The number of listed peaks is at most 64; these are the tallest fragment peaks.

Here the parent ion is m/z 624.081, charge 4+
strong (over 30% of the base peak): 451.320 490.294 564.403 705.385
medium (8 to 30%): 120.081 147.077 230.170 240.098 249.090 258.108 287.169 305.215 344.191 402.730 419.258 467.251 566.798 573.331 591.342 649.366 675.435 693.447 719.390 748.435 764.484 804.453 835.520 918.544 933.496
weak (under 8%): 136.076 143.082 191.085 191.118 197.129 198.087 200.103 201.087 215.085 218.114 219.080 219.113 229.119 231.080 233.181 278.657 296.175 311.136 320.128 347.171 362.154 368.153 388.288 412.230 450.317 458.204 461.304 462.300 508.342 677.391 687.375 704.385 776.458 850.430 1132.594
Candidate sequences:
* [TMTpro]-NATNVEQAFM[Oxidation]TMAAEIK[TMTpro] (confidence 50%)
* [TMTpro]-NATNVEQAFMTM[Oxidation]AAEIK[TMTpro] (confidence 45%)
Too few site-determining ions to place the modification firmly.
Explained peaks for the leading candidate: 120.081 [immonium F], 143.082 [int. AA], 191.118 [int. AF-28], 200.103 [int. QA], 201.087 [int. AE], 219.113 [int. AF], 229.119 [int. VE], 231.080 [int. M[Oxidation]T-18], 240.098 [int. EQ-18], 249.090 [int. M[Oxidation]T], 258.108 [int. EQ], 305.215 [intact tag], 347.171 [int. QAF], 419.258 [b1], 451.320 [y1], 462.300 [a2], 490.294 [b2], 564.403 [y2], 573.331 [b3-18], 591.342 [b3], 675.435 [y3-18], 677.391 [a4], 687.375 [b4-18], 693.447 [y3], 705.385 [b4], 764.484 [y4], 776.458 [a5], 804.453 [b5], 835.520 [y5], 933.496 [b6], 1132.594 [b8]

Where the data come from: The material is from Homo sapiens. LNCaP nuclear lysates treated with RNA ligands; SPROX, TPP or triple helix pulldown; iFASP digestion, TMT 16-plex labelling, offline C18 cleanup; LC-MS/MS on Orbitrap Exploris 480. The protease used was trypsin. Acquisition: HCD on Orbitrap Exploris 480.